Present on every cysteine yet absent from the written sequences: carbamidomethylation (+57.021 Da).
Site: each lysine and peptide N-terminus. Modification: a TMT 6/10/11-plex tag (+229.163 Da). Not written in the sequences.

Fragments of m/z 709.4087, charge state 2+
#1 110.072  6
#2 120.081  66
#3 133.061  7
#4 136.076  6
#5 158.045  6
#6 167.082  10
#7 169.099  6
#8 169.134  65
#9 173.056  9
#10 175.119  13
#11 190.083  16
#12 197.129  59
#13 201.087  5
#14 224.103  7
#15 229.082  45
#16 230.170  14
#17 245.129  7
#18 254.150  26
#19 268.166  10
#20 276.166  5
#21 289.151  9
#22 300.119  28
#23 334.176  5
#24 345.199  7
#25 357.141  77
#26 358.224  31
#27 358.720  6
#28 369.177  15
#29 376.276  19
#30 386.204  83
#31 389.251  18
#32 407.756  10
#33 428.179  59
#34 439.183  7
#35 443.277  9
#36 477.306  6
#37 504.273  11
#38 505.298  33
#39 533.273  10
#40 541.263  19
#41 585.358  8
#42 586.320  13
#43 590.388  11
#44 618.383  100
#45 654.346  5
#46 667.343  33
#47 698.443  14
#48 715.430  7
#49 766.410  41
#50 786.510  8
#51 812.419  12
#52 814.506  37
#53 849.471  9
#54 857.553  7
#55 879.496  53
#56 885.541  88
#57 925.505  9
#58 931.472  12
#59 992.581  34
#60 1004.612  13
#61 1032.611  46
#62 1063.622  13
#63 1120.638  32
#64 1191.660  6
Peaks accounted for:
y1	133.061
y2	190.083
y3	289.151
y4	386.204
y5	533.273
b2	505.298
b3	618.383
b4	715.430
b5	814.506
b6	885.541
b7	1032.611
y2-NH3	173.056
y4-NH3	369.177
a2	477.306
a3	590.388
a5	786.510
a7	1004.612
int. PVG	254.150
int. PVA	268.166
F immonium	120.081
tag ion	230.170
Call: QFLPVAFPVGN - firm, 99%
Molecular formula: C66[13C]4H105N14[15N]O16
Theoretical neutral mass: 1416.7968 Da
Mass error: +4.2 ppm
Share of listed intensity explained: 42%
Backbone bonds with an ion: 9 of 10
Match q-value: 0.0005
Source protein: Endoplasmic reticulum transmembrane helix translocase (Atp13a1, A6KAB6)
Protein positions: 182-192
Species: Rattus norvegicus

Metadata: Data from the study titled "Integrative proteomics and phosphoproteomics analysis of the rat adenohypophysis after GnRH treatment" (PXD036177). Taxon: Rattus norvegicus. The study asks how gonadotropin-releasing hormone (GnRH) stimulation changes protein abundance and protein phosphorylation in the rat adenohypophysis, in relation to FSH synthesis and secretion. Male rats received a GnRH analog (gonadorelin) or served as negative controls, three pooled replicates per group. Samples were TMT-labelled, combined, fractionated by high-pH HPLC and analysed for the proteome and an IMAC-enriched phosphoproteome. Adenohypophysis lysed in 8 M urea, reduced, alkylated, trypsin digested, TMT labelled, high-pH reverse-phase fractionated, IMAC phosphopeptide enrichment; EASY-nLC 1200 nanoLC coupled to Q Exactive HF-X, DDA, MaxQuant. Conditions of this sample: material: adenohypophysis; multiplexed conditions: negative control and GnRH (gonadorelin) treated. Protease used: trypsin. These are HCD spectra.